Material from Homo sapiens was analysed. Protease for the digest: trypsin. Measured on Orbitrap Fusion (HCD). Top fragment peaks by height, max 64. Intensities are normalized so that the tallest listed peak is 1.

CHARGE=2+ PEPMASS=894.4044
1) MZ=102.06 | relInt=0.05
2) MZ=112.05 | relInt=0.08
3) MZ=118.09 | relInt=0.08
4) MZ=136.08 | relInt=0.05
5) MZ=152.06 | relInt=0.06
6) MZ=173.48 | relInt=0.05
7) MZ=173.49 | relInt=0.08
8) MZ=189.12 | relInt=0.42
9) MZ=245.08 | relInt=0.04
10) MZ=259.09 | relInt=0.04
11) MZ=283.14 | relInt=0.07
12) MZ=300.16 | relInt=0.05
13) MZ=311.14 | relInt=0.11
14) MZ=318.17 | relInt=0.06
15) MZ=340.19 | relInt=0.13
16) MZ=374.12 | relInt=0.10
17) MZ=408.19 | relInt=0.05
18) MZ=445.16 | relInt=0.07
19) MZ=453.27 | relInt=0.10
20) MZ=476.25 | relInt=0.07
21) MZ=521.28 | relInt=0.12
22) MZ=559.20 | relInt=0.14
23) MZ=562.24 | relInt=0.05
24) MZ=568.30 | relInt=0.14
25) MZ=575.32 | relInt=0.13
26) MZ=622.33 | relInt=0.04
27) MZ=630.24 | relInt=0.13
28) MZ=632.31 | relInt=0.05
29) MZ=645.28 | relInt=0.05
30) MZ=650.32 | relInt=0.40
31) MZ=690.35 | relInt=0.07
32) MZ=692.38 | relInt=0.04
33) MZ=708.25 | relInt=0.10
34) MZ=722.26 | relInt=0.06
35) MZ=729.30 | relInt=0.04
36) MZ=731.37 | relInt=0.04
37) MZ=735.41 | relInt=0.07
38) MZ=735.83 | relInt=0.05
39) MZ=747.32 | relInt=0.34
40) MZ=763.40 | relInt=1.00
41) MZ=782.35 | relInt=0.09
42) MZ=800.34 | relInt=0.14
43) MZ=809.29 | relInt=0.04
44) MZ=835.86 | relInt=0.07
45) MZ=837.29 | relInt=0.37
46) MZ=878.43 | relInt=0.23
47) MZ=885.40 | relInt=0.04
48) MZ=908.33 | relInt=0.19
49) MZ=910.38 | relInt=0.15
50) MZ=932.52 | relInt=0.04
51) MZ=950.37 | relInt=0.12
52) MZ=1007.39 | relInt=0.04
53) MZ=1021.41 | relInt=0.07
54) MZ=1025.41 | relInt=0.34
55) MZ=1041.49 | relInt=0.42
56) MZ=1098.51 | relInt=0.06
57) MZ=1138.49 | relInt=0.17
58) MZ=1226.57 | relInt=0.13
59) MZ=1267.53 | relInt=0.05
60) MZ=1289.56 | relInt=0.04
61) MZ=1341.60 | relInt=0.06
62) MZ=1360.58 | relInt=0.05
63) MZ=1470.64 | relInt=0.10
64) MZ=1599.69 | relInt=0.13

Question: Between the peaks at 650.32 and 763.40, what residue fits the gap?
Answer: For a gap of 113.08, the match is leucine or isoleucine (L/I), with residue mass 113.08.

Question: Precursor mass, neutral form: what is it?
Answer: 1786.794 Da, which is the difference m/z − 1.00728 multiplied by 2.

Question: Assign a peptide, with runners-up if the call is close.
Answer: FYPLEIDYGQDEEAV [0.99]

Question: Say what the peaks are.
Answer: 118.09: y_1+, 189.12: y_2+, 318.17: y_3+, 562.24: y_5+, 747.32: y_7+, 910.38: y_8+, 1025.41: y_9+, 1138.49: y_10+, 1267.53: y_11+, 311.14: b_2+, 408.19: b_3+, 521.28: b_4+, 650.32: b_5+, 763.40: b_6+, 878.43: b_7+, 1041.49: b_8+, 1098.51: b_9+, 1226.57: b_10+, 1341.60: b_11+, 1470.64: b_12+, 1599.69: b_13+, 300.16: y_3-H2O+, 729.30: y_7-H2O+, 1007.39: y_9-H2O+, 632.31: b_5-H2O+, 283.14: a_2+, 622.33: a_5+, 735.41: a_6+, 885.40: precursor-H2O++, 245.08: int DE, 259.09: int EE, 340.19: int PLE, 374.12: int DEE, 445.16: int DEEA, 453.27: int PLEI, 568.30: int PLEID, 731.37: int PLEIDY, 102.06: imm. E, 136.08: imm. Y

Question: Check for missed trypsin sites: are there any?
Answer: Missed cleavages: none.

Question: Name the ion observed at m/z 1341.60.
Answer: The signal at m/z 1341.60 is annotated b_11+: the first 11 residues (FYPLEIDYGQD), charge 1+.

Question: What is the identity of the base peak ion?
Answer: The annotation at m/z 763.40 is b_6+, which stands for the first 6 residues (FYPLEI), charge 1+.

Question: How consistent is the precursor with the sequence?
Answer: m/z (calc) = 894.4042; error = +0.3 ppm.